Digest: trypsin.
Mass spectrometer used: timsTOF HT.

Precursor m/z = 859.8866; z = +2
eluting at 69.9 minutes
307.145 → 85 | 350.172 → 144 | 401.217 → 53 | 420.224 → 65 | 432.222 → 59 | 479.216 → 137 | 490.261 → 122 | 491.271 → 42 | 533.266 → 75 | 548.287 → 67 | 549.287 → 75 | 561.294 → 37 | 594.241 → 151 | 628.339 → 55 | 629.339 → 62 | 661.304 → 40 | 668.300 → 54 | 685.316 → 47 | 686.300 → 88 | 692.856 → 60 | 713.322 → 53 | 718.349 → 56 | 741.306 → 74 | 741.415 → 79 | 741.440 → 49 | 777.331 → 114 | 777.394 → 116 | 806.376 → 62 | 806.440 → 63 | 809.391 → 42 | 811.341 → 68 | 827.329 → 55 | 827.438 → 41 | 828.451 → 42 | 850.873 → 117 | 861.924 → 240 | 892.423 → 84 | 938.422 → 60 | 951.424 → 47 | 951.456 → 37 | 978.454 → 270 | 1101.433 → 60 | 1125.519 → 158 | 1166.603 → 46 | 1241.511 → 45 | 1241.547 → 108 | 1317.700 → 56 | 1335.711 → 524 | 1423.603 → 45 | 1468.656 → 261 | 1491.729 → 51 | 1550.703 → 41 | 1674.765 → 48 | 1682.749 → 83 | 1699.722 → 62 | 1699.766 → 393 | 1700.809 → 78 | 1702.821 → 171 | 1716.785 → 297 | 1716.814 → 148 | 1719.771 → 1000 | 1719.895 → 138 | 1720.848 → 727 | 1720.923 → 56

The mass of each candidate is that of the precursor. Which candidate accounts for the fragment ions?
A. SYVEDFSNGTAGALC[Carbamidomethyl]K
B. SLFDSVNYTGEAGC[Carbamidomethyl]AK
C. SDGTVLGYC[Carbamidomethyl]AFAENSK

Pick A, SYVEDFSNGTAGALC[Carbamidomethyl]K. The counts of b and y ions that match are 13 for A, 1 for B and 0 for C.

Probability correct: 99%
Peak labels:
mz,ion
307.145,y2
350.172,b3
420.224,y3
479.216,b4
491.271,y4
548.287,y5
594.241,b5
685.316,y13^2
741.306,b6
777.394,y8
850.873,precursor-H2O^2
978.454,y10
1125.519,y11
1468.656,y14